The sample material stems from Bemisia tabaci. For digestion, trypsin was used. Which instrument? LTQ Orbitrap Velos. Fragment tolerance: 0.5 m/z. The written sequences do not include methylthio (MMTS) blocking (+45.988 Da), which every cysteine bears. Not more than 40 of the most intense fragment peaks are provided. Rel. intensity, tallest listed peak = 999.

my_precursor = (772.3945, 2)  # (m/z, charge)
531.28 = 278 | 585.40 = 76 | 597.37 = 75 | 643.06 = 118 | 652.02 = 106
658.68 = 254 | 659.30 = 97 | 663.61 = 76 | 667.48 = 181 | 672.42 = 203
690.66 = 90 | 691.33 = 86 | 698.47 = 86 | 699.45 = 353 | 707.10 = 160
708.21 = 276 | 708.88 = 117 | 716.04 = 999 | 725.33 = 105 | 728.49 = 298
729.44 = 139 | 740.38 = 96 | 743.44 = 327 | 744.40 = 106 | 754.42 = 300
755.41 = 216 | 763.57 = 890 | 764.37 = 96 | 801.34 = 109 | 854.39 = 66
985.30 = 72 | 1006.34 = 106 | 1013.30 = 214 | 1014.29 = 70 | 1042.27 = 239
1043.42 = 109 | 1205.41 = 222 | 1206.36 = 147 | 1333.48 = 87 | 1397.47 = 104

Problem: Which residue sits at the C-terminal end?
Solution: Lysine (K).

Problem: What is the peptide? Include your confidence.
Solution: ISHSLSDISNQQSK
Conf.: probable

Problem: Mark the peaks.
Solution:
716.04: y13^2+
763.57: prec-H2O^2+
699.45: b13^2+
672.42: y12^2+
1006.34: y9
1397.47: b13
740.38: b7
691.33: y6
663.61: y12-H2O^2+
597.37: a6

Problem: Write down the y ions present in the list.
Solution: y6, y9, y12 and y13.